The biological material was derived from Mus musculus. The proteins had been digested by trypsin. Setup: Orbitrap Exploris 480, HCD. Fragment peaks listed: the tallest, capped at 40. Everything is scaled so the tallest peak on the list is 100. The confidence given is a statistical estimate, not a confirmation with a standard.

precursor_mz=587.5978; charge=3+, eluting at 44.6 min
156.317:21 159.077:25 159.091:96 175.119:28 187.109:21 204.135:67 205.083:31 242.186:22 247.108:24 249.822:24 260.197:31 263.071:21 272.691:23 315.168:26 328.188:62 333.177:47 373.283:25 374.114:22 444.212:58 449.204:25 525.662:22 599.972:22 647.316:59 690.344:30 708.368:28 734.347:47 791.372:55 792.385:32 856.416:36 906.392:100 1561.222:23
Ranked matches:
1. LKEYSSM[Oxidation]DGSWQEGK | 0.99
Modifications: oxidation on M7
Chemical formula: C75H113N19O28S
Intensity explained: 56%
Bond coverage: 7 of 14
Protein match: Sphingosine-1-phosphate lyase 1 (Sgpl1, Q8R0X7)
Protein positions: 130-144
Organism: Mus musculus
Measured neutral mass: 1759.772 Da
Order not shown by the fragments: L1-K2, E3-M7, W11-Q12, G14-K15
Peaks accounted for:
- Imm-W, 159.091
- y2-NH3, 187.109
- y2, 204.135
- b2, 242.186
- int(M[Oxidation]D), 263.071
- y3-H2O, 315.168
- y3, 333.177
- y4-NH3, 444.212
- y5, 647.316
- b6-H2O, 690.344
- y6, 734.347
- y7, 791.372
- y8, 906.392